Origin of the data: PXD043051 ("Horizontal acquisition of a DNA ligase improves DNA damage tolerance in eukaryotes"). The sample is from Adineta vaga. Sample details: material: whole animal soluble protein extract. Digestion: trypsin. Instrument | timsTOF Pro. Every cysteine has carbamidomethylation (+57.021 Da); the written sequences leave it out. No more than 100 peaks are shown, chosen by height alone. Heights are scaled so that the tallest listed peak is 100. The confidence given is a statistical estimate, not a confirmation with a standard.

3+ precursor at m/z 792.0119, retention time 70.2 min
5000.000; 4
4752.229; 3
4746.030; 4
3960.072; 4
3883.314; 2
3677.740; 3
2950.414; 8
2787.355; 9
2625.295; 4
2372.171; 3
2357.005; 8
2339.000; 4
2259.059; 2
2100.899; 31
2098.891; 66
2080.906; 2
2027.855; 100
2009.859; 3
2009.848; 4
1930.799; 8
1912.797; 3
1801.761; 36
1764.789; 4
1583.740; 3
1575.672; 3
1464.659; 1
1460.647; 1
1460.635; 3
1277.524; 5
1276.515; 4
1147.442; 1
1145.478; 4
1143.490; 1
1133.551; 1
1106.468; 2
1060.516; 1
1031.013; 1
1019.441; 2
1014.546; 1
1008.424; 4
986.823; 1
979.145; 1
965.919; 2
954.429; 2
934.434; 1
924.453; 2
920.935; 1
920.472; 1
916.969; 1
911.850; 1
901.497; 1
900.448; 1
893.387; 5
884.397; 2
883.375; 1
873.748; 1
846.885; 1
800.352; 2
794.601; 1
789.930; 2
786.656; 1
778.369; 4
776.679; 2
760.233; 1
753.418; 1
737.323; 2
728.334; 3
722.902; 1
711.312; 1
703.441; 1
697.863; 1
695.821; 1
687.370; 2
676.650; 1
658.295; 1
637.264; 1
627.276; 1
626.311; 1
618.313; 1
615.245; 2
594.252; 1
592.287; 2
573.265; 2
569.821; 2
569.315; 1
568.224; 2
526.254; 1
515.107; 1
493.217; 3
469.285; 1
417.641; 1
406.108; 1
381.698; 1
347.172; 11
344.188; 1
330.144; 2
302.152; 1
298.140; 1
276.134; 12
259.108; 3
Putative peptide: FQAPEPEDALMHDDWVSACR (confident, 99%)
Modifications: only the fixed ones
Monoisotopic mass: 2373.0154 Da
Explained intensity: 64%
Backbone bonds with an ion: 13 of 19
Precursor neutral mass: 2373.014 Da
Order not shown by the fragments: F1-Q2, P6-E7, A9-L10, S17-R20
Interpreted peaks: 493.217: y4 | 592.287: y5 +V | 778.369: y6 +W | 893.387: y7 +D | 1008.424: y8 +D | 1145.478: y9 +H | 1276.515: y10 +M | 1460.635: y12 +AL | 1575.672: y13 +D | 1801.761: y15 +PE | 1930.799: y16 +E | 965.919: y16++ | 2027.855: y17 +P | 2098.891: y18 +A | 276.134: b2 +FQ | 347.172: b3 +A | 573.265: b5 +PE | 1912.797: y16-H2O | 2009.848: y17-H2O | 2080.906: y18-H2O | 259.108: b2-NH3 | 330.144: b3-NH3 | 883.375: b15-NH3++ | 298.140: internal APE | 568.224: internal PEPED | 1277.524: y10 isotope